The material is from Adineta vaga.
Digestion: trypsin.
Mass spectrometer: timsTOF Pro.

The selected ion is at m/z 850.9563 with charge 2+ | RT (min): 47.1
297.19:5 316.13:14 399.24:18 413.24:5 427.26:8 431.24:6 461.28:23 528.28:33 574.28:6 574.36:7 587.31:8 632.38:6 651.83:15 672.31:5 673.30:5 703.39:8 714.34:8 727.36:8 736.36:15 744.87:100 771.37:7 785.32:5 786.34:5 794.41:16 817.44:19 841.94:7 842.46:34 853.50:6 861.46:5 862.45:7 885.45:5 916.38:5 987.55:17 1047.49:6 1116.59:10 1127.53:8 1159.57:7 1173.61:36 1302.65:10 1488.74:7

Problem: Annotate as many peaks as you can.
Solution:
744.87: y(13)^2+
1173.61: y(11)
528.28: b(4)
461.28: y(4)
817.44: y(7)
399.24: b(3)
987.55: y(9)
794.41: y(14)^2+
736.36: y(13)-17^2+
651.83: y(12)^2+
316.13: internal WE
1116.59: y(10)
1302.65: y(12)
714.34: b(6)
587.31: y(11)^2+
1127.53: b(10)
703.39: y(6)
771.37: b(7)
1488.74: y(13)
841.94: prec-18^2+
574.36: y(5)

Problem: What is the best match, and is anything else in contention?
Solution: IVWEGEGINEIGKEK 0.90

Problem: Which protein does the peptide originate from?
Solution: GDP-mannose 4,6-dehydratase (BJG266_LOCUS6865, A0A813UUI6, Adineta steineri), residues 289 to 303; it is shared, with other genes numbering 5.

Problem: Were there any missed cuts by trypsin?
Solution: Cleavage was missed after K13, for a total of 1.

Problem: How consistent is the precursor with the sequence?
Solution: The expected m/z is 850.9463, making the error +11.7 ppm.